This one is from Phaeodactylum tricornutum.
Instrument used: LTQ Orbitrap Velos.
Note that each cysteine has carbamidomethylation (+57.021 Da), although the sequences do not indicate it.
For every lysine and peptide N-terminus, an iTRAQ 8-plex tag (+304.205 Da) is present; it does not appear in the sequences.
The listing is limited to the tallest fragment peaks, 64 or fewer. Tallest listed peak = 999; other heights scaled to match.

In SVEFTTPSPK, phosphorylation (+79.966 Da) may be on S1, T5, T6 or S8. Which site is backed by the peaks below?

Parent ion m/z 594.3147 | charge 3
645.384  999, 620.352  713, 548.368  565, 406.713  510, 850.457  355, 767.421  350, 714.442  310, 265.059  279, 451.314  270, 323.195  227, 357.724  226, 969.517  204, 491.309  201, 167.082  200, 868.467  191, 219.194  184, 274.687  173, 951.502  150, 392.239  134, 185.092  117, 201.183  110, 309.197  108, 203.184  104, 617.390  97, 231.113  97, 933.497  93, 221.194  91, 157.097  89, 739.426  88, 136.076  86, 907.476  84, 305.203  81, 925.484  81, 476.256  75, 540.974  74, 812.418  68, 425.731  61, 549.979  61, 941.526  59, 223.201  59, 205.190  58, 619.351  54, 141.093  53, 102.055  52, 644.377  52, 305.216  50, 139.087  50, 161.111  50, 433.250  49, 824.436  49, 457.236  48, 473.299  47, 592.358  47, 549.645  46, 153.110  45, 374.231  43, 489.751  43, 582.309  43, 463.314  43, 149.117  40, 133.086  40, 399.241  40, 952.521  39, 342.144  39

The modification is located at S8, i.e. SVEFTTPS[Phospho]PK. A modification at S8 accounts for y(4)^2 at 406.713, y(4) at 812.418 and b(6) at 969.517, whereas one at T6 does not. When tested against y(4)^2 at 406.713, b(5) at 868.467 and b(6) at 969.517, the placement at S8 holds and the placement at T5 does not. Fits S8, not S1: y(4)^2 at 406.713, b(3) at 620.352 and b(4) at 767.421.

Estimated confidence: confident, 99%
Annotated peaks: y(1) 451.31 | y(2) 548.37 | y(2)^2 274.69 | y(4) 812.42 | y(4)^2 406.71 | y(5)^2 457.24 | b(1) 392.24 | b(2) 491.31 | b(3) 620.35 | b(4) 767.42 | b(5) 868.47 | b(6) 969.52 | y(3)-98 617.39 | y(3)-98^2 309.20 | y(4)-98 714.44 | y(4)-98^2 357.72 | b(2)-18 473.30 | b(5)-18 850.46 | b(6)-18 951.50 | a(2) 463.31 | a(3) 592.36 | a(4) 739.43 | a(6) 941.53 | internal PS[Phospho] 265.06 | Imm-E 102.06 | intact tag 305.22 | b(6)-18 isotope 952.52